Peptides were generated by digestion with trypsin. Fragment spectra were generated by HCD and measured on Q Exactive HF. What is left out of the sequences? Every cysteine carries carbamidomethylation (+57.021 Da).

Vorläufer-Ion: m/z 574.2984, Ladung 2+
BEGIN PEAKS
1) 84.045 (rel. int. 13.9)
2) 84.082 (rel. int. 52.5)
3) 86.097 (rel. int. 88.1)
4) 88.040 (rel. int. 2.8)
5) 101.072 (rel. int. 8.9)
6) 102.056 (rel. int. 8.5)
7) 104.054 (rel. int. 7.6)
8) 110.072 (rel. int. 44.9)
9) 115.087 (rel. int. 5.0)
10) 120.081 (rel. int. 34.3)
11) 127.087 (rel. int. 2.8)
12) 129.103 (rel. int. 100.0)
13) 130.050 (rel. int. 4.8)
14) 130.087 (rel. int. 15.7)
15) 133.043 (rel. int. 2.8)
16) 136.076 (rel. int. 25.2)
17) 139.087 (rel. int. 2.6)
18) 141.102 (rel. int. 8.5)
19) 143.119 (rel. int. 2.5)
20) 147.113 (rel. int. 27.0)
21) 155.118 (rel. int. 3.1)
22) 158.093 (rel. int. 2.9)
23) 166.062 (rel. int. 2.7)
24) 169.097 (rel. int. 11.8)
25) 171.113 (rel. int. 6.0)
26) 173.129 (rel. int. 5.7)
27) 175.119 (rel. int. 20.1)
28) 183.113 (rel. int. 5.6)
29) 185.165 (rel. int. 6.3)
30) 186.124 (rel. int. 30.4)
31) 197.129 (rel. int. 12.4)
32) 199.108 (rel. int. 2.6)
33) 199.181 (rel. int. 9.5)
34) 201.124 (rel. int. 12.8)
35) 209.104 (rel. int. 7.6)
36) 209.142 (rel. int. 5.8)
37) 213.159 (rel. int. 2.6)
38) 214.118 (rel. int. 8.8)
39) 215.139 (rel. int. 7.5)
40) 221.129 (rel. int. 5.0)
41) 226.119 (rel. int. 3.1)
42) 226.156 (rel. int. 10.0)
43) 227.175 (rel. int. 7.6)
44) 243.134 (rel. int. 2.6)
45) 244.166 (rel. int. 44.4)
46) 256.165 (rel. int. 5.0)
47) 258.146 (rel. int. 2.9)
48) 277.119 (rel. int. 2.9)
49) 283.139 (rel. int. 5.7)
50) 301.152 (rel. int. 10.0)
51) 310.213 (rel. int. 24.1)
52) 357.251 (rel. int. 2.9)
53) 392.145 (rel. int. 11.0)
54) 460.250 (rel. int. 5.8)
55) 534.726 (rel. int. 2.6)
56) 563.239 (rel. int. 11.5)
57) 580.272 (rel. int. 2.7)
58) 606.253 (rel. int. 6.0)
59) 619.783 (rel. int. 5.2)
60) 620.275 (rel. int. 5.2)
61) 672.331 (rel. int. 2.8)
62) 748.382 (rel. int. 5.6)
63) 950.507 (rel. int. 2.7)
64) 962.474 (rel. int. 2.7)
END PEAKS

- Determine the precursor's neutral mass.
  That works out to 1146.582 Da: (m/z − 1.00728) × 2.

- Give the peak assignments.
  y1 +K = 147.113 | y2 +P = 244.166 | y3 +I = 357.251 | y6 +FED = 748.382 | b2 +GK = 186.124 | b3 +D = 301.152 | y1-H2O = 129.103 | y1-NH3 = 130.087 | y2-H2O = 226.156 | b2-NH3 = 169.097 | b3-H2O = 283.139 | int. FED = 392.145 | Imm-E-H2O = 84.045 | Imm-K-NH3 = 84.082 | Imm-L/I = 86.097 | Imm-D = 88.040 | Imm-E = 102.056 | Imm-F = 120.081

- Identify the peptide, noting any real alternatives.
  GKDVFEDIPK
Confidence: 99%